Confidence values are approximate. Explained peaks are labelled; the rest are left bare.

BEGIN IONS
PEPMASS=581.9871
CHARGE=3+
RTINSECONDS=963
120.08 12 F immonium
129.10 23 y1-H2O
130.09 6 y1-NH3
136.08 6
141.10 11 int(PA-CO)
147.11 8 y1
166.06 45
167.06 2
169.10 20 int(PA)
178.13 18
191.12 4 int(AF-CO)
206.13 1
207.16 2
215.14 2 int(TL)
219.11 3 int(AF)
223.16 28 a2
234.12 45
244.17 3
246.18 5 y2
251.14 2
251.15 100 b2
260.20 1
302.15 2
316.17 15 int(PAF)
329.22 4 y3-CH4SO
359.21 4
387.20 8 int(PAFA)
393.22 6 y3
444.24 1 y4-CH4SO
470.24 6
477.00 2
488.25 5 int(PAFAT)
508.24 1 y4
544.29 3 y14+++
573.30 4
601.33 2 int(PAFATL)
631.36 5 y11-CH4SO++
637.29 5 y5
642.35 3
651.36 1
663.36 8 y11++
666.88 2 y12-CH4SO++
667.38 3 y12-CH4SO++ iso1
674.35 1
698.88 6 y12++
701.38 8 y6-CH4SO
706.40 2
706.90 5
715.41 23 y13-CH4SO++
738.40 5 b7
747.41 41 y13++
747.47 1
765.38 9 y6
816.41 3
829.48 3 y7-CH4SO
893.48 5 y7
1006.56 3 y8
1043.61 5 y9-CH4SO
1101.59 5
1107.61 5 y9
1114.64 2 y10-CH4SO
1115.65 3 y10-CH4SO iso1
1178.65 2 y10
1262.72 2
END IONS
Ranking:
* LHPAFATLKKEDM[Oxidation]VK (99%)
Modified residues: oxidation on M13 | Formula: C79H130N20O22S | Calculated monoisotopic mass: 1742.9389 Da | Explained intensity: 71% | Organism: Aliivibrio salmonicida | Observed mass: 1742.939 Da

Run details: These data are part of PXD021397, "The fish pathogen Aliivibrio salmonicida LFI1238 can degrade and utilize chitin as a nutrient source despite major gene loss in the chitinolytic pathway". Origin (species): Aliivibrio salmonicida LFI1238. The sample: strain: LFI1238; medium: minimal medium with 1% beta-chitin as sole carbon source; time: mid-exponential phase. The protein sample was treated with trypsin for digestion. The mass spectrometer used was Q Exactive, with HCD as the fragmentation method.